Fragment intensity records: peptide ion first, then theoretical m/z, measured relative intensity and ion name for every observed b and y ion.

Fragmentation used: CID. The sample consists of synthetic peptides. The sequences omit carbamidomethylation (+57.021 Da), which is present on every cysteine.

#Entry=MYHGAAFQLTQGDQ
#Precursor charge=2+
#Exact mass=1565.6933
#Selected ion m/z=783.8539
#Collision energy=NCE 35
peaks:
262.10=5 (y2+)
319.12=13 (y3+)
432.17=5 (b3+)
447.18=19 (y4+)
453.70=2 (b8++)
489.19=3 (b4+)
510.24=1 (b9++)
548.23=46 (y5+)
560.23=15 (b5+)
560.77=8 (b10++)
624.80=7 (b11++)
631.27=27 (b6+)
636.80=5 (y12++)
653.31=9 (b12++)
661.32=31 (y6+)
710.82=65 (b13++)
718.33=11 (y13++)
778.33=2 (b7+)
789.37=2 (y7+)
906.39=53 (b8+)
936.44=21 (y8+)
1007.48=8 (y9+)
1019.48=100 (b9+)
1078.52=6 (y10+)
1120.52=45 (b10+)
1135.54=6 (y11+)
1248.58=46 (b11+)
1272.60=2 (y12+)
1305.60=13 (b12+)
1420.63=23 (b13+)

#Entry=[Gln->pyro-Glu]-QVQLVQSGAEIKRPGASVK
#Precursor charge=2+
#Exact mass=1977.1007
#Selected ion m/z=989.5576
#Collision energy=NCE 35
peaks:
333.21=2 (y3+)
339.17=100 (b3+)
404.25=1 (y4+)
452.25=78 (b4+)
461.27=2 (y5+)
551.32=50 (b5+)
558.32=43 (y6+)
606.86=2 (y12++)
632.85=4 (b12++)
650.37=14 (y13++)
679.38=6 (b6+)
710.90=2 (b13++)
714.40=1 (y14++)
714.43=83 (y7+)
763.94=22 (y15++)
766.41=13 (b7+)
787.94=2 (b15++)
820.48=11 (y16++)
823.43=5 (b8+)
842.52=45 (y8+)
866.97=9 (b17++)
884.51=9 (y17++)
894.47=12 (b9+)
916.50=25 (b18++)
955.60=54 (y9+)
1023.51=5 (b10+)
1084.65=38 (y10+)
1136.59=5 (b11+)
1155.68=21 (y11+)
1212.71=61 (y12+)
1264.69=10 (b12+)
1299.74=100 (y13+)
1420.79=67 (b13+)
1427.80=70 (y14+)
1526.86=20 (y15+)
1574.86=2 (b15+)
1639.95=3 (y16+)
1645.90=5 (b16+)

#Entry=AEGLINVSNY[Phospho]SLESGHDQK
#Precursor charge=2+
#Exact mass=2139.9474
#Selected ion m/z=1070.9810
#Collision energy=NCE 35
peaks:
371.19=4 (b4+)
390.20=5 (y3+)
484.28=7 (b5+)
527.26=5 (y4+)
584.28=19 (y5+)
598.32=5 (b6+)
622.25=2 (y10++)
671.31=44 (y6+)
679.27=3 (y11++)
697.39=23 (b7+)
722.79=3 (y12++)
772.32=6 (y13++)
784.42=6 (b8+)
800.35=19 (y7+)
829.35=24 (y14++)
876.39=2 (b16++)
885.89=24 (y15++)
898.46=7 (b9+)
913.44=24 (y8+)
933.90=4 (b17++)
942.43=15 (y16++)
970.94=47 (y17++)
997.93=18 (b18++)
1000.47=37 (y9+)
1035.46=9 (y18++)
1141.49=12 (b10+)
1228.52=4 (b11+)
1243.50=15 (y10+)
1341.61=7 (b12+)
1357.54=22 (y11+)
1444.57=100 (y12+)
1470.65=17 (b13+)
1543.64=25 (y13+)
1557.68=5 (b14+)
1614.70=2 (b15+)
1657.69=38 (y14+)
1751.76=6 (b16+)
1770.77=6 (y15+)
1866.79=32 (b17+)

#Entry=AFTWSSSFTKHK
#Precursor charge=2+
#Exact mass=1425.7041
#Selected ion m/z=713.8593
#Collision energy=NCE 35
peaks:
284.17=20 (y2+)
320.16=20 (b3+)
513.31=20 (y4+)
554.28=30 (y9++)
593.27=10 (b5+)
604.81=100 (y10++)
640.81=70 (b11++)
660.38=40 (y5+)
678.34=40 (y11++)
680.30=30 (b6+)
747.41=20 (y6+)
834.45=50 (y7+)
921.48=70 (y8+)
1107.56=40 (y9+)
1208.61=20 (y10+)
1280.61=10 (b11+)

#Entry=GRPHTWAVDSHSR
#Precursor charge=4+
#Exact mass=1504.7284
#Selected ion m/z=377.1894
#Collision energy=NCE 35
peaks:
200.11=10 (y3++)
214.13=1 (b2+)
224.62=8 (b4++)
243.62=100 (y4++)
262.15=15 (y2+)
275.15=5 (b5++)
301.14=1 (y5++)
350.67=2 (y6++)
353.51=8 (y9+++)
368.19=44 (b6++)
386.19=10 (y7++)
399.21=3 (y3+)
403.71=3 (b7++)
415.54=2 (b11+++)
444.55=5 (b12+++)
448.24=10 (b4+)
453.24=4 (b8++)
479.23=4 (y8++)
486.24=1 (y4+)
510.75=56 (b9++)
529.75=3 (y9++)
549.29=1 (b5+)
554.27=1 (b10++)
601.27=2 (y5+)